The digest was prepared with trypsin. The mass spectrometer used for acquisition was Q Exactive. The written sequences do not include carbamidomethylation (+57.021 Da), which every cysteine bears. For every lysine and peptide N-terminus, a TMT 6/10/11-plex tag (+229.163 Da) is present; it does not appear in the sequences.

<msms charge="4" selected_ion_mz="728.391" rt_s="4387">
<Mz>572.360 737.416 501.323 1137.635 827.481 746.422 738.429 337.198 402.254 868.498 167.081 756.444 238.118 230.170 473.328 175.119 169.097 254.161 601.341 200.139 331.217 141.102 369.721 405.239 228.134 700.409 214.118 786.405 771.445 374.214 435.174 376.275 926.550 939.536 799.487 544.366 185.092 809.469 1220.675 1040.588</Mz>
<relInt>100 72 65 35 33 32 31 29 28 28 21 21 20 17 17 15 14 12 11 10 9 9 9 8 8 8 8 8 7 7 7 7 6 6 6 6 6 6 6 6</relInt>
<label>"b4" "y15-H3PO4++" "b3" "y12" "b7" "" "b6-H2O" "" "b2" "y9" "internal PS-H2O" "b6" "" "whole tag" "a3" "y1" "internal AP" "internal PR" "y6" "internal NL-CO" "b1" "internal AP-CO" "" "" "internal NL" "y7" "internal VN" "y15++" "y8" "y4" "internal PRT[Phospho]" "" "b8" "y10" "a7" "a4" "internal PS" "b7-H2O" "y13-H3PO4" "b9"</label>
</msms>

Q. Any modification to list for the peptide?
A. Yes, specifically phosphorylation on T15.

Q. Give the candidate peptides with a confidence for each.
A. TAVAPSAVNLADPRT[Phospho]PTAPAVNLAGAR
Conf.: confident
Also possible: none

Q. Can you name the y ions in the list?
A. y1, y4, y6, y7, y8, y9, y10, y12 and y15.